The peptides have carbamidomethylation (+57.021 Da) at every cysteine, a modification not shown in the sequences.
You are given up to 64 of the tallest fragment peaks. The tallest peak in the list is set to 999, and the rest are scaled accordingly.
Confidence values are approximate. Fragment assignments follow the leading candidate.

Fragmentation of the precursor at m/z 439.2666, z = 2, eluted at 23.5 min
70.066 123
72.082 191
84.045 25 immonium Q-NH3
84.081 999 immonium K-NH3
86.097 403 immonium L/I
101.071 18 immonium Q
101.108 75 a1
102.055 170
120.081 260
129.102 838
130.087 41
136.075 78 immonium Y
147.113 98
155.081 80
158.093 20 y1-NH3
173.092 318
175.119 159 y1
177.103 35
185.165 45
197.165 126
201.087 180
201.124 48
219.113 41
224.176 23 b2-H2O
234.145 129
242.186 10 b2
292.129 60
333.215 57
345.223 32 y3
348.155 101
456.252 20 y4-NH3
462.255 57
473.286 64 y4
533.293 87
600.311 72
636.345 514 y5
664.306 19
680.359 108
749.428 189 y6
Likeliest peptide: KIYQIGR, probability 0.99
Mods: none
Chemical formula: C40H68N12O10
Theoretical neutral mass: 876.5181 Da
Precursor mass error: +0.6 ppm
Cleavages seen: 5 of 6
Observed mass: 876.519 Da
Order not shown by the fragments: I5-G6

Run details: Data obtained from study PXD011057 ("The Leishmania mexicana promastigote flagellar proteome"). Organism: Leishmania mexicana MHOM/GT/2001/U1103. Conditions of this sample: run type: fraction series; time: promastigote stage; material: deflagellated cell bodies; extract: detergent-soluble (1% octylglucoside supernatant); fraction: gel slice 3. Digestion enzyme: trypsin. MS/MS acquired on Q Exactive.